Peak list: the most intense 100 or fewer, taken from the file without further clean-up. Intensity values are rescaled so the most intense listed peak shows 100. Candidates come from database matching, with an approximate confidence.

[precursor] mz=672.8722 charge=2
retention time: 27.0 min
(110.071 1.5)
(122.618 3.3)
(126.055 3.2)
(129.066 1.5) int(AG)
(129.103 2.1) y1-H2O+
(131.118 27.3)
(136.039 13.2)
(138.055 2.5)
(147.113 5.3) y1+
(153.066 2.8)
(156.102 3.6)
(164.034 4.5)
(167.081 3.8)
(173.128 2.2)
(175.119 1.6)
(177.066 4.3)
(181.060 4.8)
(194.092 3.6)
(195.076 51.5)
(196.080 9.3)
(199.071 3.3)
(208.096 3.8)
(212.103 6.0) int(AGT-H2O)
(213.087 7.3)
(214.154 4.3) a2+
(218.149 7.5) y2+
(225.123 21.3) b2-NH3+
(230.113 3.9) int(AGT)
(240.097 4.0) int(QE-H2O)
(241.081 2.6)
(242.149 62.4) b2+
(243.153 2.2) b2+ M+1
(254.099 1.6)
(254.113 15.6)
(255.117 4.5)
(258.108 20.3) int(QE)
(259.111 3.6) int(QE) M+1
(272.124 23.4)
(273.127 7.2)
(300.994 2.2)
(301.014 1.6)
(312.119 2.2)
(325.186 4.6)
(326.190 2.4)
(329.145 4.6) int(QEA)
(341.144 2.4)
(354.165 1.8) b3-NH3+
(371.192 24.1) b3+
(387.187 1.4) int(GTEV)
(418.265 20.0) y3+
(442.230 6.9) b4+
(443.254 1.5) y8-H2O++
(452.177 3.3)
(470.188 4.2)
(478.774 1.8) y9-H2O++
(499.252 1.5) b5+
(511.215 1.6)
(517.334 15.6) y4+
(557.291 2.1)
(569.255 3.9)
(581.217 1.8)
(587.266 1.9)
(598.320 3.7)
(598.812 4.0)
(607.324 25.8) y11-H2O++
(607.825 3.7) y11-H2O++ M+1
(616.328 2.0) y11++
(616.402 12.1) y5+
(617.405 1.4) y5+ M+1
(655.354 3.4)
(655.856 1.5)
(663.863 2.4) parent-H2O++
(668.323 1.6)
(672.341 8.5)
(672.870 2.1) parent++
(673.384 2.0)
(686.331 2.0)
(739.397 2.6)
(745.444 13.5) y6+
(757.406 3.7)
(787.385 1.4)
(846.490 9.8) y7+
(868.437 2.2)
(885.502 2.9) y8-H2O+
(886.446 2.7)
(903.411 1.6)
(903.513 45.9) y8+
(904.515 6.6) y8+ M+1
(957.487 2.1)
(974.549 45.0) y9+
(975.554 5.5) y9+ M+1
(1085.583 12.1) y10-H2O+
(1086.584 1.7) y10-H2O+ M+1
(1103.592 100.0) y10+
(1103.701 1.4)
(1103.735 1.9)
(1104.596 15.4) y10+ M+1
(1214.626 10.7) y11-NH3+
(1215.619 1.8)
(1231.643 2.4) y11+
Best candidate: IQEAGTEVVK(lac)AK
Reliability: probable
Close rivals: nothing close
Modifications: lactylation on K10
Chemical formula: C58H101N15O21
Explained intensity: 65%
Backbone bonds with an ion: 11 of 11
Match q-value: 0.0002
Order not fixed by the main ion series: none

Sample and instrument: Species: Frankliniella sp. BIOUG14947-G11. Whole thrips ground in liquid nitrogen, urea lysis, TCA precipitation, trypsin digestion, anti-L-lactyllysine antibody immunoaffinity enrichment; nanoLC reversed-phase C18, 60 min gradient, Orbitrap data-dependent MS/MS (HCD). Conditions of this sample: material: whole insect; extract: anti-lactyllysine immunoaffinity enrichment. Digestion was done with trypsin. Mass spectrometer Q Exactive HF, fragmentation HCD.